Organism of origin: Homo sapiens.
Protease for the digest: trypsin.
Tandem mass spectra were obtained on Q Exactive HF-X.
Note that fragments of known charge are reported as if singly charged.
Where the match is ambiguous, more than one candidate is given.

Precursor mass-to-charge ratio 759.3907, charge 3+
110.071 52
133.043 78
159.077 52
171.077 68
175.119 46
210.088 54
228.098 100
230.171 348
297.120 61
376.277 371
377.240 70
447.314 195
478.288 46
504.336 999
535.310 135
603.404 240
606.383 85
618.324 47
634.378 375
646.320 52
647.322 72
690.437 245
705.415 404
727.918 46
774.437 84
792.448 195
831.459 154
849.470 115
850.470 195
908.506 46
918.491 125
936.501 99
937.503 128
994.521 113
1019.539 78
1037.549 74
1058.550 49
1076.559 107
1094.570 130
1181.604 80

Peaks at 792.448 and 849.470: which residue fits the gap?
Spacing 57.022 -> glycine (G), residue mass 57.021.

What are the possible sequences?
(tmt)-FTGVASGSTGSTGSC(cam)SVGAK(tmt)
Probability: 0.99
Runners-up: none

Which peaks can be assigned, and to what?
imm(C(cam)) 133.043
internal TG 159.077
intact tag 230.171
y(1) 376.277
b(1) 377.240
y(2) 447.314
b(2) 478.288
y(3) 504.336
b(3) 535.310
y(4) 603.404
a(4) 606.383
b(4) 634.378
y(5) 690.437
b(5) 705.415
b(6)-H2O 774.437
b(6) 792.448
b(7)-H2O 831.459
b(7) 849.470
y(6) 850.470
a(8) 908.506
b(8)-H2O 918.491
b(8) 936.501
y(7) 937.503
y(8) 994.521
b(9)-H2O 1019.539
b(9) 1037.549
b(10)-H2O 1076.559
b(10) 1094.570
b(11) 1181.604

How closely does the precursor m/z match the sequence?
The mass error is -0.8 ppm, as the calculated m/z is 759.3913.

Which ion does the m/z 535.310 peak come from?
The m/z 535.310 peak is b(3), meaning the first 3 residues (FTG), charge 1+.

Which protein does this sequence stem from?
Serine/threonine-protein kinase tousled-like 1 (TLK1, Q9UKI8), residues 67 to 86.

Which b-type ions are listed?
b1, b2, b3, b4, b5, b6, b7, b8, b9, b10 and b11.